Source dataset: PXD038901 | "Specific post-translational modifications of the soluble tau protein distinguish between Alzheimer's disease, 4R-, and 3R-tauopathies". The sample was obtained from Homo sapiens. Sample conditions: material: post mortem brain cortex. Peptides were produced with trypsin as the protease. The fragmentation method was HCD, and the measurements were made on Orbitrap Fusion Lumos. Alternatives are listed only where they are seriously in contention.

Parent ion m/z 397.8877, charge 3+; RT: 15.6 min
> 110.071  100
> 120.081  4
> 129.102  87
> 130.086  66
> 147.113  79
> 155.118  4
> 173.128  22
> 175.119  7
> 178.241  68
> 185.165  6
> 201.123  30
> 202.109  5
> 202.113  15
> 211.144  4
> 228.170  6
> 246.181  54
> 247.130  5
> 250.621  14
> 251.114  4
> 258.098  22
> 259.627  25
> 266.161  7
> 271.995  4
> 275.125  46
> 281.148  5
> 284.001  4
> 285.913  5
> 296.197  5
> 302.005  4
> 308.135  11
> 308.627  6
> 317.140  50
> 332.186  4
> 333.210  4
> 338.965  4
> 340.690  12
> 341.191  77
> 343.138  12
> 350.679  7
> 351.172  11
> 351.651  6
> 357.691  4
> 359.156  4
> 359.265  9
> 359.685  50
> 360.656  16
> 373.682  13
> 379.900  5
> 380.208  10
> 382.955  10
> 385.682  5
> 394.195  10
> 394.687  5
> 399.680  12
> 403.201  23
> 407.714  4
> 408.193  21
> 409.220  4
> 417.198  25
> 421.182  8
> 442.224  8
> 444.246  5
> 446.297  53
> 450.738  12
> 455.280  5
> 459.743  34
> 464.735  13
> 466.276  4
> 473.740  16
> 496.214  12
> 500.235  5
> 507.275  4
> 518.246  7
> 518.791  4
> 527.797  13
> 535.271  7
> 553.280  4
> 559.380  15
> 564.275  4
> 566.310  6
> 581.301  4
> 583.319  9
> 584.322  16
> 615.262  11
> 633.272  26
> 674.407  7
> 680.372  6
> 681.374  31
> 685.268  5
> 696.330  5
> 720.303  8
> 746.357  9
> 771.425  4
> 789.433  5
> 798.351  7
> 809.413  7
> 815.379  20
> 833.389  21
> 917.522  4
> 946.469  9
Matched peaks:
110.071 → H immonium
129.102 → y1-H2O
130.086 → y1-NH3
147.113 → y1
173.128 → internal-IS-CO
201.123 → internal-IS
202.113 → b3++
228.170 → y2-H2O
246.181 → y2
247.130 → a2
250.621 → b4-H2O++
251.114 → b4-NH3++
259.627 → b4++
266.161 → internal-HK
275.125 → b2
308.135 → b5-H2O++
308.627 → b5-NH3++
317.140 → b5++
359.156 → internal-KDD
359.265 → y3
373.682 → b6++
408.193 → b7-H2O++
417.198 → b7++
446.297 → y4
464.735 → b8-H2O++
473.740 → b8++
496.214 → internal-HKDD
500.235 → b4-H2O
518.246 → b4
518.791 → y9-H2O++
527.797 → y9++
559.380 → y5
615.262 → b5-H2O
633.272 → b5
674.407 → y6
746.357 → b6
771.425 → y7-H2O
789.433 → y7
815.379 → b7-H2O
833.389 → b7
917.522 → y8
946.469 → b8
Assignment: HHKDDISIVK
How sure: very high, 99%
Modifications: none
Theoretical neutral mass: 1190.6408 Da
Error: +0.4 ppm
Share of listed intensity explained: 60%
Bond coverage: 9 of 9
Protein match: Translation initiation factor IF-2, mitochondrial (MTIF2, P46199)
Residues: 678-687